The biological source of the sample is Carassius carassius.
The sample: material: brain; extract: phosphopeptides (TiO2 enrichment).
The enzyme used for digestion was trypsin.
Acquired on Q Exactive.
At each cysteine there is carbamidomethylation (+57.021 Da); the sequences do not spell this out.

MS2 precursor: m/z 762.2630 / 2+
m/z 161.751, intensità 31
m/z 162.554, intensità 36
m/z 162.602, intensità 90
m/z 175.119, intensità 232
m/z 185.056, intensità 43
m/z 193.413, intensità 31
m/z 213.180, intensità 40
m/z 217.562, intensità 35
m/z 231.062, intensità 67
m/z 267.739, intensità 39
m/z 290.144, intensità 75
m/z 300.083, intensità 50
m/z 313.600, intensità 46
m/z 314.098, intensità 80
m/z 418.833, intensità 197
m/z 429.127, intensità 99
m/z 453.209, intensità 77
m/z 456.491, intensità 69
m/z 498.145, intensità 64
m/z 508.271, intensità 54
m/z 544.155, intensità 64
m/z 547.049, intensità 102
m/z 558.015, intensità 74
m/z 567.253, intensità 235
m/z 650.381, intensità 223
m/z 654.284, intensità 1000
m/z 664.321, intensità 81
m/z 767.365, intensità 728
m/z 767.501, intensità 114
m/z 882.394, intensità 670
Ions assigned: 175.12 (y1+ +R) | 290.14 (y2+ +D) | 453.21 (y3+ +Y) | 567.25 (y4+ +N) | 654.28 (y5+ +S) | 767.37 (y6+ +L) | 882.39 (y7+ +D) | 231.06 (b2+ +DD) | 300.08 (b3-H3PO4+) | 544.16 (b5-H3PO4+)
Suggested sequence: DDS(ph)DEDLSNYDR
Confidence: 0.99
Other candidates: none found
Modifications: phosphorylation on S3
Formula: C56H83N16O32P
Mass error: +1.2 ppm
Matched intensity: 67%
Cleavages seen: 8 of 11
From protein: Prostaglandin E synthase 3 (LOC113070279, A0A6P6MSD0)
Measured neutral mass: 1522.511 Da